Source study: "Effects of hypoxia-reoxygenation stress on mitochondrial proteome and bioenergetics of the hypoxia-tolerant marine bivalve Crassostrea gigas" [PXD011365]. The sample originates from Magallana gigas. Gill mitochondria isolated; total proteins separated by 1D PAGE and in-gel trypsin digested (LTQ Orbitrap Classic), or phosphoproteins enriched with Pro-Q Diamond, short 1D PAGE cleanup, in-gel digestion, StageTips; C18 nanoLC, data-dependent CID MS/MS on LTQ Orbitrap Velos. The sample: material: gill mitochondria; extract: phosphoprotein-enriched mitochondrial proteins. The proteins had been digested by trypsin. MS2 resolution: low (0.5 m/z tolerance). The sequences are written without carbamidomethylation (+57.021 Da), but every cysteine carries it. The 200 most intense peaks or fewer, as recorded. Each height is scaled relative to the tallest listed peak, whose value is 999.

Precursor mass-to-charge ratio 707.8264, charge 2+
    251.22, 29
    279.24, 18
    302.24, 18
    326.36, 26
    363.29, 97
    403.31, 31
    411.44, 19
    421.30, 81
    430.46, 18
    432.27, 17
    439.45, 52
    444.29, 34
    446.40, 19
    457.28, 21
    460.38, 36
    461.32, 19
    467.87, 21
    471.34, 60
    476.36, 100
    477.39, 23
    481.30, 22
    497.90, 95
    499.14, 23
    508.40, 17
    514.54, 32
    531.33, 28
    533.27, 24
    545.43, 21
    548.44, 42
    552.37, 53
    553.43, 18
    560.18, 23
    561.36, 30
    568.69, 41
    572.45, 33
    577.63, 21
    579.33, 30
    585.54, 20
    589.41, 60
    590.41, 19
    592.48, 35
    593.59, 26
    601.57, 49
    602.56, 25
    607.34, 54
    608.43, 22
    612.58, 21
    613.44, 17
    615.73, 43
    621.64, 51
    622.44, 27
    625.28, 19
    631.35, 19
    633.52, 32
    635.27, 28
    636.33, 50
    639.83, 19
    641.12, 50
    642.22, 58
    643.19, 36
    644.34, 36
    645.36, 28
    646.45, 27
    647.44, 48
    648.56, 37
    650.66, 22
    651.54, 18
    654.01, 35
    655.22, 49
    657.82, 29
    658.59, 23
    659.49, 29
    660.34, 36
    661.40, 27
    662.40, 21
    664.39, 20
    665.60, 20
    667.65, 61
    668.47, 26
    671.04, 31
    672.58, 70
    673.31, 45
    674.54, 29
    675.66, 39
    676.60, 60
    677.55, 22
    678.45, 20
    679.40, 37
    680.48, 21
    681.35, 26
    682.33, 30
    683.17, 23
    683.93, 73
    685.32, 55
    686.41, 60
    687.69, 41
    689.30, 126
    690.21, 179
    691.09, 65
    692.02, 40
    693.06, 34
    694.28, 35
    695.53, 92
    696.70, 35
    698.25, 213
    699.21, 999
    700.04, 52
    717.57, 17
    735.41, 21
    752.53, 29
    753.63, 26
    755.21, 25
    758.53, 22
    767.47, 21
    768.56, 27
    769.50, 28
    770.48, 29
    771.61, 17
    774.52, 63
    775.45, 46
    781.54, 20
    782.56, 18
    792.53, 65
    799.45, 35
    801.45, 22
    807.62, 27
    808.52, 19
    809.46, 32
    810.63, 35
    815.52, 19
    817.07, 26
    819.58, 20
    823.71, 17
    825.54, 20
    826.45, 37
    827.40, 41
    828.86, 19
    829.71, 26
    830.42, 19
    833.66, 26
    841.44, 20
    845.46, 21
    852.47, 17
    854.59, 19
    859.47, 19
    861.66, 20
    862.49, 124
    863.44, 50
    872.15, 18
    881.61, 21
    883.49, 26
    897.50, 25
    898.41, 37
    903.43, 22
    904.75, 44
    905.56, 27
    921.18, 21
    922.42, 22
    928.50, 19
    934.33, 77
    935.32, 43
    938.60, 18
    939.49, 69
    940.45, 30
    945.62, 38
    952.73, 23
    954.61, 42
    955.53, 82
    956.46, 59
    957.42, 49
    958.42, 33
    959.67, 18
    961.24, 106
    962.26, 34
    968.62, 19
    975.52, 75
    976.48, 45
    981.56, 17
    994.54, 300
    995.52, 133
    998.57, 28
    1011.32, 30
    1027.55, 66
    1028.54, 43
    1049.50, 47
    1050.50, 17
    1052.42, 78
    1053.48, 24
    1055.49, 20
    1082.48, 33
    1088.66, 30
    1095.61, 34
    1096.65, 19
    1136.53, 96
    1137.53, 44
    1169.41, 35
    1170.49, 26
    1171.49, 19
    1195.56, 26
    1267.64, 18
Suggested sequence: MFSDCGQIITSR
Confidence: secure, 99%
Modified residues: only the fixed ones
Calculated monoisotopic mass: 1413.6381 Da
Error: +0.1 ppm
Bond coverage: 8 of 11
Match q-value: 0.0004
Stretches of unproven order: M1-F2, T10-R12
Ion assignments: 699.21 = parent-H2O++, 698.25 = b(6)+, 476.36 = y(4)+, 363.29 = y(3)+, 1136.53 = y(10)+, 1052.42 = b(9)+, 939.49 = b(8)+, 774.52 = y(7)+, 589.41 = y(5)+, 1049.50 = y(9)+, 1137.53 = y(10)+ iso1, 940.45 = b(8)+ iso1, 1053.48 = b(9)+ iso1, 477.39 = y(4)+ iso1, 481.30 = b(4)+, 922.42 = b(8)-NH3+, 590.41 = y(5)+ iso1, 1050.50 = y(9)+ iso1